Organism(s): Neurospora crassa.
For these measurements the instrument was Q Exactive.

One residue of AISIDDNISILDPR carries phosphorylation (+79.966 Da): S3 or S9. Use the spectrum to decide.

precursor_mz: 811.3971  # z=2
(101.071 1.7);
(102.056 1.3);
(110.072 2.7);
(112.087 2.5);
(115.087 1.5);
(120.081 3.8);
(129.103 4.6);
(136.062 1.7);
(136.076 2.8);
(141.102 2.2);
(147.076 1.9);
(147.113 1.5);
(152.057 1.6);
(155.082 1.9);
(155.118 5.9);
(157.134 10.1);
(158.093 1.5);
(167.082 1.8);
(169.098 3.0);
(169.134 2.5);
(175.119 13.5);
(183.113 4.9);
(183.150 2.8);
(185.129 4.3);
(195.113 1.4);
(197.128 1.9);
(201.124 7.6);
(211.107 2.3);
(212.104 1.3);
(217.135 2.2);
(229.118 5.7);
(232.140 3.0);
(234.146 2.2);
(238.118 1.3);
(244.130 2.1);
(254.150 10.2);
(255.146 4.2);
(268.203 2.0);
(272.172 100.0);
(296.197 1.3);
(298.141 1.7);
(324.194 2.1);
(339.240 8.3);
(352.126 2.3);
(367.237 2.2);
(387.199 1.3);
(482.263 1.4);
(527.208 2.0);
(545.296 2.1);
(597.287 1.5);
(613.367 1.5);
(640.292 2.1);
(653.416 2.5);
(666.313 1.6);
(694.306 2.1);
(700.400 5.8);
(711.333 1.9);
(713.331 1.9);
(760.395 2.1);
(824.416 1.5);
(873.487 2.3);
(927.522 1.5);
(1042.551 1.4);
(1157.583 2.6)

So it is S3: AIS(ph)IDDNISILDPR. The modification must be on S3, not on S9, to fit b3 at 352.126, y6 at 700.400 and y10 at 1157.583.

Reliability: confident
Labelled peaks: 112.087 Imm-R-NH3 | 157.134 a2 | 158.093 y1-NH3 | 175.119 y1 | 183.113 internal-IS-H2O | 185.129 b2 | 201.124 internal-IS | 229.118 internal-ID | 254.150 b3-H3PO4 | 255.146 y2-NH3 | 272.172 y2 | 352.126 b3 | 367.237 b4-H3PO4 | 387.199 y3 | 482.263 b5-H3PO4 | 597.287 b6-H3PO4 | 613.367 y5 | 700.400 y6 | 711.333 b7-H3PO4 | 824.416 b8-H3PO4 | 927.522 y8 | 1042.551 y9 | 1157.583 y10